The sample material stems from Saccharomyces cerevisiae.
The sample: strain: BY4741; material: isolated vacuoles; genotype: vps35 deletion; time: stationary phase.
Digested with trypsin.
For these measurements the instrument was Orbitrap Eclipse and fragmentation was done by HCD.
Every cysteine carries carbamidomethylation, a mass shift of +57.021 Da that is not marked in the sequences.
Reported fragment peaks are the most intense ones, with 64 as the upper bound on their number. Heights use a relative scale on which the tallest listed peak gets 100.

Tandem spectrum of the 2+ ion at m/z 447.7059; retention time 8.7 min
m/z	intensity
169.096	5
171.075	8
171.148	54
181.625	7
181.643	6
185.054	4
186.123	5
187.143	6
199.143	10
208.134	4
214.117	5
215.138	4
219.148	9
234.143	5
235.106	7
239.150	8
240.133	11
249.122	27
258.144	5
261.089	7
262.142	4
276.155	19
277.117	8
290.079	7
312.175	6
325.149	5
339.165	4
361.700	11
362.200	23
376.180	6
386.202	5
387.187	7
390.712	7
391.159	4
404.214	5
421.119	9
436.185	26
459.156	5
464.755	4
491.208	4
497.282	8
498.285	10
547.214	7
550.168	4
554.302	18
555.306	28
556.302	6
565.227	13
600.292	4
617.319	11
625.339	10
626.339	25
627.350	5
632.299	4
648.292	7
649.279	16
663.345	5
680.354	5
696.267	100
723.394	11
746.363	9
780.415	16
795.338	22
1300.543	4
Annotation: {"y5": 696.267, "a2": 171.148, "y3": 436.185, "y6": 795.338, "y2": 276.155, "y4": 565.227, "b2": 199.143, "int. MEC": 421.119, "y4-H2O": 547.214, "b3-H2O": 312.175, "y2-H2O": 258.144}
Top hit: VVMECEK
Match confidence: confident
Modified residues: only the fixed ones
Formula: C36H63N9O13S2
Calculated monoisotopic mass: 893.3987 Da
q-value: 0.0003
Source protein: Regulator of V-ATPase in vacuolar membrane protein 2 (RAV2, Q03956)
Residues: 304-310
Observed mass: 893.397 Da
Stretches of unproven order: E6-K7
Likely co-fragmented peptide: FENVQKE [z=2] - b2 277.117, b3 391.159, y3 404.214, y5 617.319, y6 746.363